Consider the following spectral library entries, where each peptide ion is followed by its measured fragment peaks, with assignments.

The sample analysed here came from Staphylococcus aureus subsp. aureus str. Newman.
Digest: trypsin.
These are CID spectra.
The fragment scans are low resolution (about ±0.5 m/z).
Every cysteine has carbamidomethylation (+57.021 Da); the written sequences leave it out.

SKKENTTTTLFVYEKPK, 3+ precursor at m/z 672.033
274.17 282
275.15 220
372.17 94 y3
409.31 105
410.24 90
470.26 106
479.36 92
480.30 91
497.23 102
508.22 98
525.28 86
539.05 108
544.12 117
552.95 87 b10(2+)
557.39 135
600.63 121 y15(3+)
608.59 90
617.43 89
626.24 163 b11(2+)
636.29 163
649.32 86
653.45 186
654.33 999
655.38 186
660.15 95
662.31 207
663.12 181
664.29 340 y5
763.39 341 y6
764.52 98 y6 isotope
771.60 121 y13(2+)
789.07 211
822.21 175 b14(2+)
835.85 92 y14(2+)
836.49 206
839.47 111
886.63 94
900.19 867 y15(2+)
910.48 394 y7
911.46 131 y7 isotope
Match probability: 99%